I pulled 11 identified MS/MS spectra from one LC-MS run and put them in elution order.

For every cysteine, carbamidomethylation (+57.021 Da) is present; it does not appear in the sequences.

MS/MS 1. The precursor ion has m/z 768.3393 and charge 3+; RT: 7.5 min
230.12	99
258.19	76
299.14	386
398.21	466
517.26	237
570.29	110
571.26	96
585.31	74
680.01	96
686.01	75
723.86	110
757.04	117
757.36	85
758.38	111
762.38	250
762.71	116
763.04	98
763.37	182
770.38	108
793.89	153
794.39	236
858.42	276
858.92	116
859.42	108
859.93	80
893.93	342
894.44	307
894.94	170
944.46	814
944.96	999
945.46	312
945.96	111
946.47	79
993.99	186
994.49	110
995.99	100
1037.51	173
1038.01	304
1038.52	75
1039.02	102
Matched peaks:
585.31: y5
758.38: y15++
858.42: y17++
893.93: y18++
944.46: y19++
993.99: y20++
1037.51: y21++
230.12: b2
517.26: b5
258.19: y2-H2O
686.01: y21-H2O+++
299.14: b3-H2O
398.21: b4-H2O
570.29: b6-H2O
770.38: b8-H2O
762.38: parent-H2O+++
Assignment: NDSVTAEAAAQSGASKDDHGDEK
P(correct): 0.90
Competing matches: none
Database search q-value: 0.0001

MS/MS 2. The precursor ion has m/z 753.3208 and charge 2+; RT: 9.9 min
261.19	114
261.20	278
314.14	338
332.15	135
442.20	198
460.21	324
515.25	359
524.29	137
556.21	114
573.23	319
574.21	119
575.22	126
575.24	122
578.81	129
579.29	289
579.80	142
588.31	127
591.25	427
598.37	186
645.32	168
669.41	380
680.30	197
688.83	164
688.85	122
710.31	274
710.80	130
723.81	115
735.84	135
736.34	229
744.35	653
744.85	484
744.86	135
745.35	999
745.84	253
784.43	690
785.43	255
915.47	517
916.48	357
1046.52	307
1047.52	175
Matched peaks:
261.20: y2
598.37: y5
669.41: y6
784.43: y7
915.47: y8
1046.52: y9
645.32: y11++
688.83: y12++
332.15: b3
460.21: b4
591.25: b5
578.81: y10-H2O++
314.14: b3-H2O
442.20: b4-H2O
573.23: b5-H2O
744.35: parent-H2O++
785.43: y7 isotope
916.48: y8 isotope
1047.52: y9 isotope
Assignment: ESDQMMDASHLNK
P(correct): 0.99
Competing matches: none
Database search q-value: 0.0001

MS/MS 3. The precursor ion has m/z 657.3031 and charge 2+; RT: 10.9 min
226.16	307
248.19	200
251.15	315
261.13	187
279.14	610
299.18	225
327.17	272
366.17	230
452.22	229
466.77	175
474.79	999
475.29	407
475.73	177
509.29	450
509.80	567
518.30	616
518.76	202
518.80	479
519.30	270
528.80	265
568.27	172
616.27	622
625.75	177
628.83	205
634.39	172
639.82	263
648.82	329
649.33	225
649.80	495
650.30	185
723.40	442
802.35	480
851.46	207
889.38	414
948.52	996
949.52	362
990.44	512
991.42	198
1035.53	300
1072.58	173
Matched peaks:
723.40: y6
851.46: y7
948.52: y8
474.79: y8++
1035.53: y9
518.30: y9++
279.14: b2
366.17: b3
299.18: y3-H2O
261.13: b2-H2O
251.15: a2
949.52: y8 isotope
Assignment: YDSPQNEYGIK
P(correct): 0.90
Competing matches: none
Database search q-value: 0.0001

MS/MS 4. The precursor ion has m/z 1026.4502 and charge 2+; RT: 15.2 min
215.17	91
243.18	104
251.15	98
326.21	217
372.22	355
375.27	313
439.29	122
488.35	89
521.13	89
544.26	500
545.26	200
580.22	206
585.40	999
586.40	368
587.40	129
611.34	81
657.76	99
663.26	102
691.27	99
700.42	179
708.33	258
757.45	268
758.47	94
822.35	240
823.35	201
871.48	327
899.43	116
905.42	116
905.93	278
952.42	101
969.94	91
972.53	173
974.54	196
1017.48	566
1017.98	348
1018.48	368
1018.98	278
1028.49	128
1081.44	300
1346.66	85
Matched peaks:
375.27: y3
488.35: y4
585.40: y5
700.42: y6
757.45: y7
871.48: y8
972.53: y9
905.42: y16++
969.94: y17++
243.18: b2
372.22: b3
544.26: b5
822.35: b7
215.17: a2
1017.48: parent-H2O++
545.26: b5 isotope
586.40: y5 isotope
758.47: y7 isotope
Assignment: LEEGDYDEETNGDPIDLK
P(correct): 0.99
Competing matches: none
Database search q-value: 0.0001

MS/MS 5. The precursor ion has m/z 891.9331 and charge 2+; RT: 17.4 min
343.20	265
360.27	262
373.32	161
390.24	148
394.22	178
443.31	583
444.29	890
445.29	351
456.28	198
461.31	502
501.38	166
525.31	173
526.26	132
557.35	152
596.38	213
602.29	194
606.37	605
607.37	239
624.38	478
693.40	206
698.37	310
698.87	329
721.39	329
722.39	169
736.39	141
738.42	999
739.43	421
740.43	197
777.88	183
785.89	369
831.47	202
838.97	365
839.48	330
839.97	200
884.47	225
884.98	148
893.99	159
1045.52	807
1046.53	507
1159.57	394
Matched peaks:
444.29: y4
736.39: y6
1045.52: y9
1159.57: y10
785.89: y13++
360.27: b3
461.31: b4
624.38: b5
738.42: b6
343.20: b3-NH3
443.31: b4-H2O
606.37: b5-H2O
721.39: b6-NH3
596.38: a5
445.29: y4 isotope
607.37: b5-H2O isotope
722.39: b6-NH3 isotope
739.43: b6 isotope
1046.53: y9 isotope
Assignment: VIFTYNPPDYEPEAK
P(correct): 0.99
Competing matches: none
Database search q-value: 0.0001

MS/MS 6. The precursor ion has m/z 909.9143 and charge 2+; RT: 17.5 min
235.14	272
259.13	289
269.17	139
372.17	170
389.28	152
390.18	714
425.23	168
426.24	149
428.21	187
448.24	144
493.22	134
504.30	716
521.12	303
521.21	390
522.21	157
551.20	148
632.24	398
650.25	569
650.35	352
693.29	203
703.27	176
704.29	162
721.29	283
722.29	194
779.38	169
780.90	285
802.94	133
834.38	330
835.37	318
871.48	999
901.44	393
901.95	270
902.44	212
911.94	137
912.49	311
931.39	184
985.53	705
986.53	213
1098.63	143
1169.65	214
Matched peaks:
389.28: y3
504.30: y4
871.48: y8
985.53: y9
1098.63: y10
1169.65: y11
780.90: y14++
259.13: b2
390.18: b3
521.21: b4
650.25: b5
721.29: b6
834.38: b7
372.17: b3-H2O
632.24: b5-H2O
703.27: b6-H2O
931.39: b8-NH3
493.22: a4
693.29: a6
522.21: b4 isotope
986.53: y9 isotope
Assignment: EEMMEALNGPNVDLEK
P(correct): 0.99
Competing matches: none
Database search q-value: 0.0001

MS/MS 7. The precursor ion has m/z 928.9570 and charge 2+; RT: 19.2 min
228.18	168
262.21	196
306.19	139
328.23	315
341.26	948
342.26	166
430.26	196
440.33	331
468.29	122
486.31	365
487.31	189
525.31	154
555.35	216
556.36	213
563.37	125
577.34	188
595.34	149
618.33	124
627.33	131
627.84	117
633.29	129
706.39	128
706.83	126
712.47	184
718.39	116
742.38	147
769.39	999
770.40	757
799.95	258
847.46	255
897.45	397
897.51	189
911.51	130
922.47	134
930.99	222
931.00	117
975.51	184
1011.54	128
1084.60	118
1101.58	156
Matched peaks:
468.29: y4
525.31: y5
769.39: y7
897.45: y8
228.18: b2
341.26: b3
440.33: b4
555.35: b5
718.39: b6
847.46: b7
Assignment: INLVDYELQPM[+15.9949]GSFSK
P(correct): 0.99
Competing matches: none
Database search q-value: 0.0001

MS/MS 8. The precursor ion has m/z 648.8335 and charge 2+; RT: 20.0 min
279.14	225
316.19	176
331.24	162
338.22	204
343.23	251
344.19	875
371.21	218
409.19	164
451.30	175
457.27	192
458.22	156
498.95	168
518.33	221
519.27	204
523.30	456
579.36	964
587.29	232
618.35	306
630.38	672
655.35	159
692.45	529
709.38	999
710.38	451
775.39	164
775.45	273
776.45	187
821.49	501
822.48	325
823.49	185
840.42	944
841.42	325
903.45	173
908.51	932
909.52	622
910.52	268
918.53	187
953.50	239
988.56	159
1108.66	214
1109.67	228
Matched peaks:
579.36: y5
692.45: y6
821.49: y7
908.51: y8
1108.66: y10
371.21: b4-H2O
587.29: b6-H2O
822.48: y7 isotope
909.52: y8 isotope
Assignment: GMSLSEIYAGIR
P(correct): 0.90
Competing matches: none
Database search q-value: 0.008

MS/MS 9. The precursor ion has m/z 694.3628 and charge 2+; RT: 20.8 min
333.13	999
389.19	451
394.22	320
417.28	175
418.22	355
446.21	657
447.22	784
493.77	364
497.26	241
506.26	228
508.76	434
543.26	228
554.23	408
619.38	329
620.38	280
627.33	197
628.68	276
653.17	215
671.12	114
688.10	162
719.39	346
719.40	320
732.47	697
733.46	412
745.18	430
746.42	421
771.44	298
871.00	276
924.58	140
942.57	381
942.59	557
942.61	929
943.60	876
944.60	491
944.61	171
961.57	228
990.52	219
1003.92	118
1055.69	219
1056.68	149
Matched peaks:
389.19: y3
619.38: y5
732.47: y6
942.61: y8
1055.69: y9
333.13: b3
446.21: b4
543.26: b5
924.58: y8-H2O
418.22: a4
733.46: y6 isotope
1056.68: y9 isotope
Assignment: GCDLPLLTETIR
P(correct): 0.99
Competing matches: none
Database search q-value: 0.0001

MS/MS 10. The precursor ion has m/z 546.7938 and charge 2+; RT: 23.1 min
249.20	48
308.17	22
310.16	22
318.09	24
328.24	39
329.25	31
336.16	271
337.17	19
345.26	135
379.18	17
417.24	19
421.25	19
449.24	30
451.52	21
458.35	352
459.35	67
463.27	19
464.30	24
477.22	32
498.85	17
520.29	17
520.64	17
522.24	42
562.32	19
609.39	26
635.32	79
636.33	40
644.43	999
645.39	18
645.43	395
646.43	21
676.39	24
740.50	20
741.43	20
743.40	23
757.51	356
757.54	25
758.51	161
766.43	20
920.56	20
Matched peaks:
345.26: y3
458.35: y4
644.43: y5
757.51: y6
336.16: b3
449.24: b4
635.32: b5
328.24: y3-NH3
318.09: b3-H2O
308.17: a3
459.35: y4 isotope
636.33: b5 isotope
645.39: y5 isotope
Assignment: DGYIWILGR
P(correct): 0.99
Competing matches: none
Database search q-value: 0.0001

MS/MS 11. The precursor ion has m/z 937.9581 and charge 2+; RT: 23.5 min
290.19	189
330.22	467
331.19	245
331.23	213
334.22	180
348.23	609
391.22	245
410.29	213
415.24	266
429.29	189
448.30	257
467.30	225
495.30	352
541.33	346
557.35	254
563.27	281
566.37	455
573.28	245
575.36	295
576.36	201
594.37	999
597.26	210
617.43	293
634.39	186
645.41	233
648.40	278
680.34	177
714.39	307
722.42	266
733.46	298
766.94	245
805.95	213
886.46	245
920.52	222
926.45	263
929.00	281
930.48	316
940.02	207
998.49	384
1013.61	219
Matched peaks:
391.22: y3
563.27: y5
926.45: y8
348.23: b3
495.30: b4
594.37: b5
722.42: b6
330.22: b3-H2O
467.30: a4
566.37: a5
929.00: parent-H2O++
Assignment: FSIFVQGVASLYGDDEK
P(correct): 0.90
Competing matches: none
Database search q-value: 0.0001

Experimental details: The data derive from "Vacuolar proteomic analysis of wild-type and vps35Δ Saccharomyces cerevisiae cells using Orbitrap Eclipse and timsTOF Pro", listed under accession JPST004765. organism=Saccharomyces cerevisiae. Sample details: strain: BY4741; material: isolated vacuoles; genotype: vps35 deletion; time: stationary phase. The proteins underwent trypsin digestion. MS2 resolution: low (0.5 m/z tolerance).